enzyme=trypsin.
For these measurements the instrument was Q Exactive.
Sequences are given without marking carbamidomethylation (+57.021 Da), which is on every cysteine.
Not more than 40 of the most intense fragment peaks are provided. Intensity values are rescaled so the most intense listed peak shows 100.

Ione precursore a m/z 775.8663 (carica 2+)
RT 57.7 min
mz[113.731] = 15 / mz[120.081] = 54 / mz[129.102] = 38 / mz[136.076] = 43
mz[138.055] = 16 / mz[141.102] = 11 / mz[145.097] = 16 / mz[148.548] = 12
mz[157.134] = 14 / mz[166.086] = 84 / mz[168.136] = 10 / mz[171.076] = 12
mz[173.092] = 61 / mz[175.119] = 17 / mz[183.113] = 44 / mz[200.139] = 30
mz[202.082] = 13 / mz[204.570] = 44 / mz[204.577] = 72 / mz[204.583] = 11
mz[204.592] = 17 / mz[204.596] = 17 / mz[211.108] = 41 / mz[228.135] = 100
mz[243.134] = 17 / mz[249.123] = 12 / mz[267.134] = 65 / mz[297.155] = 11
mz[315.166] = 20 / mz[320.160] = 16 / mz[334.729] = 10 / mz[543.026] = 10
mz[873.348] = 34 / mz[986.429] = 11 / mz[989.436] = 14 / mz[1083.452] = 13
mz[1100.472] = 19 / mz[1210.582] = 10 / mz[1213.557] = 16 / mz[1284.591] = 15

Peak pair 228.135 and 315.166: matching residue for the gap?
Subtraction gives 87.031, which matches the residue mass of serine (S) (87.032).

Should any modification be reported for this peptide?
None.

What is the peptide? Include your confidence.
* INSYDQNHQIATF: 99%

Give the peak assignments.
228.135 b2 | 166.086 y1 | 267.134 y2 | 173.092 AT internal | 120.081 immonium F | 136.076 immonium Y | 211.108 b2-NH3 | 200.139 a2 | 315.166 b3 | 1100.472 b9 | 145.097 AT-CO internal | 320.160 y3-H2O | 1213.557 b10 | 1284.591 b11 | 1083.452 b9-NH3 | 202.082 NS internal | 249.123 y2-H2O | 297.155 b3-H2O

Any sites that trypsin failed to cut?
No missed sites.